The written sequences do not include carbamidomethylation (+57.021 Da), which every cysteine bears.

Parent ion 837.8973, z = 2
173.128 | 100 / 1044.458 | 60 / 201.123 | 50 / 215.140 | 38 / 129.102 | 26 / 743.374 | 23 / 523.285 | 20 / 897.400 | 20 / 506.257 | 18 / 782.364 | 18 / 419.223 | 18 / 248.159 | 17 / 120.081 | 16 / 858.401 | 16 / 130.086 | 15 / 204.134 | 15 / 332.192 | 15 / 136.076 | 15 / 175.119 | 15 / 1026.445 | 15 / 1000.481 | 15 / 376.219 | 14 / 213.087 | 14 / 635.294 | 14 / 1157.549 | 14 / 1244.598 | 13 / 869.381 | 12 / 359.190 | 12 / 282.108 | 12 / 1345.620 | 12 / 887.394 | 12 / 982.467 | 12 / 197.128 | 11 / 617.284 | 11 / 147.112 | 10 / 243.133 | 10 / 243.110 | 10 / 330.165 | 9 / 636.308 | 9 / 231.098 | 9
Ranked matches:
1. SIETSLGEDGYFQTK 0.99
PTMs: none
Molecular formula: C73H111N17O28
Theoretical neutral mass: 1673.7784 Da
Mass error: +1.0 ppm
Bond coverage: 10 of 14
Order not shown by the fragments: S1-I2, T4-S5, G7-E8, G10-Y11
Marked peaks: [(147.112, "y_1"), (248.159, "y_2"), (376.219, "y_3"), (523.285, "y_4"), (743.374, "y_6"), (858.401, "y_7"), (1044.458, "y_9"), (1157.549, "y_10"), (1345.620, "y_12"), (201.123, "b_2"), (330.165, "b_3"), (129.102, "y_1-H2O"), (130.086, "y_1-NH3"), (359.190, "y_3-NH3"), (506.257, "y_4-NH3"), (1026.445, "y_9-H2O"), (173.128, "a_2"), (213.087, "int. ET-H2O"), (215.140, "int. IE-CO"), (231.098, "int. ET"), (243.133, "int. IE"), (120.081, "imm. F"), (136.076, "imm. Y")]

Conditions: Digested with trypsin. Instrument: Q Exactive, HCD.